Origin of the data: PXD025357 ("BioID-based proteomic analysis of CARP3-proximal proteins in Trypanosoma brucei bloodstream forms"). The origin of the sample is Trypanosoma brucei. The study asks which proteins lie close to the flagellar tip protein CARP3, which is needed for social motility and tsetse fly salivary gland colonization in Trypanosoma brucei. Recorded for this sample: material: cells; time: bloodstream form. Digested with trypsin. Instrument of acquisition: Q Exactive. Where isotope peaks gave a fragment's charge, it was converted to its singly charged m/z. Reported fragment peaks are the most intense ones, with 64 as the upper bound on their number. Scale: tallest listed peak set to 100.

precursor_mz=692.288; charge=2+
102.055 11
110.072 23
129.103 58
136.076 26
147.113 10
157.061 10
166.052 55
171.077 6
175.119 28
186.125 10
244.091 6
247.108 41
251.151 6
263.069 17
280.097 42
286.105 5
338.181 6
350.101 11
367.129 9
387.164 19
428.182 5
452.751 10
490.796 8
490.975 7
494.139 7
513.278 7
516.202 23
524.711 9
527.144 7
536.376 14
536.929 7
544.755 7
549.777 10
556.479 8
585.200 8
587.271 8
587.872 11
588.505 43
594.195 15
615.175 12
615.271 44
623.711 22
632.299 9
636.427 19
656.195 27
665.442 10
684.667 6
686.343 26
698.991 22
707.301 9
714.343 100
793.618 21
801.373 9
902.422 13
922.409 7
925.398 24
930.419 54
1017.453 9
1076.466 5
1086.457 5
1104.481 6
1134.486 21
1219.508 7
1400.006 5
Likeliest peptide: RDDEVVSESSNM[+15.9949]
P(correct): 0.99
Calculated mass: 1382.5620 Da
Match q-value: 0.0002
Protein: UDP-N-acetylglucosamine diphosphorylase (Tb11.02.0120, Q386Q8)
Organism: Trypanosoma brucei
Neutral mass: 1382.561 Da
Fragment assignments: 102.055 (imm. E); 166.052 (y(1)); 263.069 (y(2)-NH3); 280.097 (y(2)); 350.101 (y(3)-NH3); 367.129 (y(3)); 387.164 (b(3)); 516.202 (b(4)); 615.271 (b(5)); 686.343 (a(6)); 714.343 (b(6)); 801.373 (b(7)); 902.422 (a(8)); 930.419 (b(8)); 1017.453 (b(9)); 1086.457 (b(10)-H2O); 1104.481 (b(10))